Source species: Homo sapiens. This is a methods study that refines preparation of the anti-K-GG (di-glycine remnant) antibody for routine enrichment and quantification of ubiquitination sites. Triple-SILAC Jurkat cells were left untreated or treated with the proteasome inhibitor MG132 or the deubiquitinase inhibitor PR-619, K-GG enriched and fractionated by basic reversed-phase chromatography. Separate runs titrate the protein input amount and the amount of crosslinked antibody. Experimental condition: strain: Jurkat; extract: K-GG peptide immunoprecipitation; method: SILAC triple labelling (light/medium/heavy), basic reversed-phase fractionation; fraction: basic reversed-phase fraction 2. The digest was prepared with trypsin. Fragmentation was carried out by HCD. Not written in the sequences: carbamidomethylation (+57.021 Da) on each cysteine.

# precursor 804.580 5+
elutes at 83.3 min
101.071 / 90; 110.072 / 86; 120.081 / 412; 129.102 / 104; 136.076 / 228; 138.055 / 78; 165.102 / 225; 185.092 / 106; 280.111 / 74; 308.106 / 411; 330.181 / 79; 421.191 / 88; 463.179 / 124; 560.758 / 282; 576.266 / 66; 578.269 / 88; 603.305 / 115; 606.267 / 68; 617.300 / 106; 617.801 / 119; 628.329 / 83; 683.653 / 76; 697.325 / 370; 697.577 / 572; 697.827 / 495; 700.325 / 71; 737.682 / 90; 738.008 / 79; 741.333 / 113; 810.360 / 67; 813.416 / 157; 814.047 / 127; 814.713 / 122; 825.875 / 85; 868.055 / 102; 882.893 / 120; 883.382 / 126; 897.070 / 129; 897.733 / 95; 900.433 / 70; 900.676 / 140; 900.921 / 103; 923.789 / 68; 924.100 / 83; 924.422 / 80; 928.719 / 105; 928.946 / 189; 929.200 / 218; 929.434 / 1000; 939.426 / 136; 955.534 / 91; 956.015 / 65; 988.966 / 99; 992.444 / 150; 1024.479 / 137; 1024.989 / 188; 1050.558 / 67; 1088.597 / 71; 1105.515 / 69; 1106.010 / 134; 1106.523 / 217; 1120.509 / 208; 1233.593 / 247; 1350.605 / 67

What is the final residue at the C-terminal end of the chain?
The residue is arginine (R).

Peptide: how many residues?
Number of residues: 35.

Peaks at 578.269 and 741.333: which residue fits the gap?
The peaks are 163.064 apart, matching tyrosine (Y) with residue mass 163.063.

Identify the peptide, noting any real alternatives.
FCIGQKEEQLPSYDLYAVINHYGGMIGGHYTACAR [99%]

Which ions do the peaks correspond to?
101.071 → immonium Q
110.072 → immonium H
120.081 → immonium F
136.076 → immonium Y
185.092 → internal PS
280.111 → a2
308.106 → b2
421.191 → b3
463.179 → internal PSYD
560.758 → b9 2+
576.266 → internal PSYDL
578.269 → y5
606.267 → b5
617.300 → b10 2+
617.801 → b10 2+ iso1
700.325 → b12-H2O 2+
737.682 → y20 3+
741.333 → y6
825.875 → y15 2+
868.055 → y23 3+
882.893 → y16 2+
897.070 → y24 3+
929.434 → y25 3+
939.426 → y17 2+
988.966 → y18 2+
992.444 → b8
1024.479 → y19 2+
1024.989 → y19 2+ iso1
1105.515 → y10
1106.010 → y20 2+
1120.509 → b9
1233.593 → b10
1350.605 → y13